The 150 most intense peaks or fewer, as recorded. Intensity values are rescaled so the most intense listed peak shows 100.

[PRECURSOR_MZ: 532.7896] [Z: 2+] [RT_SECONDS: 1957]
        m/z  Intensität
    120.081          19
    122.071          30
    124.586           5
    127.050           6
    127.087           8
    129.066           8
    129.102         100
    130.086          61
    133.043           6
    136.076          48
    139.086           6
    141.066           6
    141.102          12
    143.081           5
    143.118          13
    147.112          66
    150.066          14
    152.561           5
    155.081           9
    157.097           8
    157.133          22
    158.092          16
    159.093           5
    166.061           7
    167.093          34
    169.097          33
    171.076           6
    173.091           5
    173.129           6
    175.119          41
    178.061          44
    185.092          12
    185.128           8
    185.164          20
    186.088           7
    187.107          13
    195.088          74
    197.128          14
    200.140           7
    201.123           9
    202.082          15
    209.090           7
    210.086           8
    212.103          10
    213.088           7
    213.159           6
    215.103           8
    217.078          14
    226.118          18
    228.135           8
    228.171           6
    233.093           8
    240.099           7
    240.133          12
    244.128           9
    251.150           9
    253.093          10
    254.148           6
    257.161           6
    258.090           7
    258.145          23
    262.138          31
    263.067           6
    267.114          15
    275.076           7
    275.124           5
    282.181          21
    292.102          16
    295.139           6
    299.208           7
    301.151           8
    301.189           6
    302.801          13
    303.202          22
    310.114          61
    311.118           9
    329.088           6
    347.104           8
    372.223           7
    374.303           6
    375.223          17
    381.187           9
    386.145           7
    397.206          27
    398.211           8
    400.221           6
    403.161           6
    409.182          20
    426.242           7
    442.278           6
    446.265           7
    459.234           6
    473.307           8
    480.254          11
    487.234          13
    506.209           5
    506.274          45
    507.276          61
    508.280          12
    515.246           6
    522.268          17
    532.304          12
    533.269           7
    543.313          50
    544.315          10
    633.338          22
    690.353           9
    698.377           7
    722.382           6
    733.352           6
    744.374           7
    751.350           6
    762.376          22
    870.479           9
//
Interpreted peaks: y1 +K at 147.112 | y2 +D at 262.138 | y3 +L at 375.223 | y4 +A at 446.265 | y5 +P at 543.313 | y8 +DVL at 870.479 | b2 +GH at 195.088 | b3 +D at 310.114 | b4 +V at 409.182 | b5 +L at 522.268 | b7 +PA at 690.353 | y1-H2O at 129.102 | y1-NH3 at 130.086 | y2-H2O at 244.128 | b3-H2O at 292.102 | a2 at 167.093 | a4 at 381.187 | int. LPA at 282.181 | int. PALD at 397.206 | b3 M+1 at 311.118 | int. PALD M+1 at 398.211 | y5 M+1 at 544.315
Candidates, best first:
* GHDVLPALDK - firm
Elemental formula: C47H77N13O15
Calculated mass: 1063.5662 Da
Error: -1.5 ppm
Share of listed intensity explained: 38%
Bond coverage: 8 of 9
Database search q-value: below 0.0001
From protein: Geranyltranstransferase (ispA, B4EU32)
Position in protein: 209-218
Residues whose order the peaks leave open: G1-H2

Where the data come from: Organisms in this study: Candida albicans and Proteus mirabilis HI4320. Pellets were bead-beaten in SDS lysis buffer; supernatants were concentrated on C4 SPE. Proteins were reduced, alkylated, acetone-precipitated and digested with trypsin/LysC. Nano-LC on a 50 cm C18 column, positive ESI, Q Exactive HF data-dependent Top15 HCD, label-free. Sample details: strain: HI4320; medium: KBM cell culture medium; treatment: none (unconditioned medium); time: 5 h. Enzyme: trypsin. Acquisition instrument: Q Exactive HF.